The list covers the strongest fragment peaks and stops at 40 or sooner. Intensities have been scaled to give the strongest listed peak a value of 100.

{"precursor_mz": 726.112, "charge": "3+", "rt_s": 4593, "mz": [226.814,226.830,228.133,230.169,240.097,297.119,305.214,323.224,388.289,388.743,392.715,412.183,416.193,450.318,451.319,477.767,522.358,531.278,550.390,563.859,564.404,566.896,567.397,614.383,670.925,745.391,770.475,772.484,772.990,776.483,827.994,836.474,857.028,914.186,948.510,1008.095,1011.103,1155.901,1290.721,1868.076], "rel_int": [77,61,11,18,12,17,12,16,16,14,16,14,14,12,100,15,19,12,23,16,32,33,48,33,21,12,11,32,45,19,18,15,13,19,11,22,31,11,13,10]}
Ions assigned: y(1) +K(tmtpro) 451.32, y(2) +A 522.36, y(5) +AQD 836.47, b(4)²⁺ 563.86, b(5)²⁺ +T 614.38, b(6)²⁺ +I 670.93, b(8)²⁺ +AQ 770.48, b(9)²⁺ +D 827.99, intact tag 305.21
Peptide matches:
1. (tmtpro)-K(tmtpro)LFETIAQDAK(tmtpro) (0.98)
Modifications: a TMTpro tag on the N-terminus, a TMTpro tag on K1 and a TMTpro tag on K11 | Chemical formula: C81[13C]21H169N17[15N]6O27 | Monoisotopic mass: 2175.3085 Da | Explained intensity: 26% | Bond coverage: 6 of 10 | From protein: Osmotically inducible protein (Bd1436, Q6MN27) | Location: 110-120 | Organism: Bdellovibrio bacteriovorus | Precursor neutral mass: 2175.314 Da | Residues the ladder does not order: K1-E4, A7-Q8

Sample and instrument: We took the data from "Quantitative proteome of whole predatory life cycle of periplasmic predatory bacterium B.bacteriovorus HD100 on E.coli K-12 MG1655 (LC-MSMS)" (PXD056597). The sample material stems from Bdellovibrio bacteriovorus HD100. Sample details: strain: HD100 and K-12 MG1655; material: cell pellet; genotype: wild type; medium: Ca/HEPES buffer. Enzymatic digestion was performed using trypsin. MS/MS acquired on Orbitrap Fusion Lumos.